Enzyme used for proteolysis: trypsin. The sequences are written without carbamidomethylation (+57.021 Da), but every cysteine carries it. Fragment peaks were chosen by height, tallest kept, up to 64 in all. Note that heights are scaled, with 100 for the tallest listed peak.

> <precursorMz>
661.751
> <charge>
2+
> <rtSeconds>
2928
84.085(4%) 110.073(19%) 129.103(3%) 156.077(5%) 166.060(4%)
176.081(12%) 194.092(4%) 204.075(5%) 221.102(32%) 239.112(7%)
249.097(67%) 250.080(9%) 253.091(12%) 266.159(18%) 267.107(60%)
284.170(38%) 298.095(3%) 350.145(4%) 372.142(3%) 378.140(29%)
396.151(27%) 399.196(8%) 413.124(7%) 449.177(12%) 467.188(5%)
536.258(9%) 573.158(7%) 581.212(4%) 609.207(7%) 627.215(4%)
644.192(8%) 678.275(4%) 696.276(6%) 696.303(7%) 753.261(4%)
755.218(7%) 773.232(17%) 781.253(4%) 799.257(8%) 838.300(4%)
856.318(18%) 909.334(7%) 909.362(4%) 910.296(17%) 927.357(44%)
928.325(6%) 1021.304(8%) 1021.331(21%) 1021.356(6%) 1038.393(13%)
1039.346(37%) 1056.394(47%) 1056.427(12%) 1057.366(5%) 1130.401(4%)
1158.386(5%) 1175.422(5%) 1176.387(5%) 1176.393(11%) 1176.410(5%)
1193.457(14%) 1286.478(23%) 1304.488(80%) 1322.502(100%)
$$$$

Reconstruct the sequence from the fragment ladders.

Precursor (2+) at m/z 661.751: neutral mass 1321.487 Da.

y-ion series, C-terminus onward, starting at 19.018 (water plus a proton):
y2 284.170: +265.152 = maybe H + K; order not shown
y3 399.196: +115.026 = D
y4 536.258: +137.062 = H
y5 696.276: +160.018 = C(+57.02)
y6 856.318: +160.042 = C(+57.02)
y7 927.357: +71.039 = A
y8 1056.394: +129.037 = E
y9 1193.457: +137.063 = H
Last y ion to whole peptide (MH+): 129.04 = E

b ions: N-terminus first, starting mass one proton (1.007):
b2 267.107: +266.100 = maybe E + H; order not shown
b3 396.151: +129.044 = E
b4 467.188: +71.037 = A
b5 627.215: +160.027 = C(+57.02)
b(n) 1039.346: +412.131 = a gap, left open
b(n) 1176.393: +137.047 = H
Delta (MH+ - H2O - last b): 128.09 = K

Result: EHEACCHDHK, 1321.493 Da (calculated).

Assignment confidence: 0.99
Fragment assignments:
110.073 Imm-H
129.103 y1-H2O
239.112 a2
249.097 b2-H2O
253.091 int. HD
266.159 y2-H2O
267.107 b2
284.170 y2
298.095 int. CH
378.140 b3-H2O
396.151 b3
399.196 y3
413.124 int. CHD
449.177 b4-H2O
467.188 b4
536.258 y4
609.207 b5-H2O
627.215 b5
678.275 y5-H2O
696.276 y5
838.300 y6-H2O
856.318 y6
909.334 y7-H2O
927.357 y7
1021.331 b8-H2O
1038.393 y8-H2O
1039.346 b8
1056.394 y8
1158.386 b9-H2O
1176.393 b9
1176.410 y9-NH3
1193.457 y9
1322.502 p